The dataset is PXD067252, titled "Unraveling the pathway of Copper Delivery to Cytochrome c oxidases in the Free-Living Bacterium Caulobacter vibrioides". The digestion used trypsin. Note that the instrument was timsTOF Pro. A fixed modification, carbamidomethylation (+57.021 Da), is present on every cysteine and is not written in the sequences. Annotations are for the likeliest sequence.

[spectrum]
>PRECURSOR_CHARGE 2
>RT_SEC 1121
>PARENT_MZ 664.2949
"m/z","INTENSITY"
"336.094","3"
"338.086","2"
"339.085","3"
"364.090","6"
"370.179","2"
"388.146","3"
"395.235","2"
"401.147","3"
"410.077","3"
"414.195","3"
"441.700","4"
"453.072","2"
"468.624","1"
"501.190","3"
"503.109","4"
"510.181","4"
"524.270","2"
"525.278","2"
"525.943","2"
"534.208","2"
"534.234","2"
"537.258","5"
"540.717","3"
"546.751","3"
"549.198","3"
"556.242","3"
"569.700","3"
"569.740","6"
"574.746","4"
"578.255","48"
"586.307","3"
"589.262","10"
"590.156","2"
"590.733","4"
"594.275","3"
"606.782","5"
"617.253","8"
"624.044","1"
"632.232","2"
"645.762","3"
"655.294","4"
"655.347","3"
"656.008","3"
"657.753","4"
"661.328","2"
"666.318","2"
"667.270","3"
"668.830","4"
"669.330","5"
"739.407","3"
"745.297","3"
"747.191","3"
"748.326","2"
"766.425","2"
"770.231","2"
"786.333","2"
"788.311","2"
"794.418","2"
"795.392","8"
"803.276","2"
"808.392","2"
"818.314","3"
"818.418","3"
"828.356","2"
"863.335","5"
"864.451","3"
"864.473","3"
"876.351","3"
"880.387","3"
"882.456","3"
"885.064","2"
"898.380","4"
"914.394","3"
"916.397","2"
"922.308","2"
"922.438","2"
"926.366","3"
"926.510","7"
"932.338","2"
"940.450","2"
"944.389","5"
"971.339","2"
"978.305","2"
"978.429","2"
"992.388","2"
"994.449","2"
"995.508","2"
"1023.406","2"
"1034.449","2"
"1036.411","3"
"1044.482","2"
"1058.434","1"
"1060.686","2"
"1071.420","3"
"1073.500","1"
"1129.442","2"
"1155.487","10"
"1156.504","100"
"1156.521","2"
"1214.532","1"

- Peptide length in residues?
  12 residues in total.

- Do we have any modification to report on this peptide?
  Yes, it carries oxidation on M7.

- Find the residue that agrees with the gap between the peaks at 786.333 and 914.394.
  The residue mass of glutamine (Q) is 128.059, which matches the gap of 128.061.

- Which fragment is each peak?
  395.24 y3+; 524.27 y4+; 786.33 y6+; 914.39 y7+; 1058.43 y9+; 1155.49 y10+; 578.26 y10++; 414.20 b5+; 994.45 y9-CH4SO+; 569.74 y10-NH3++; 655.29 prec-H2O++

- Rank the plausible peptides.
  ATPGSQM[Oxidation]DETFK
Match probability: 0.99
Next best: none

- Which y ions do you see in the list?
  y3, y4, y6, y7, y9 and y10.

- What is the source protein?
  Protoporphyrinogen IX oxidase (CCNA_03877, A0A0H3CCQ1), residues 56 to 67.

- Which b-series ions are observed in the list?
  b5.

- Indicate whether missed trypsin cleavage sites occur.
  No.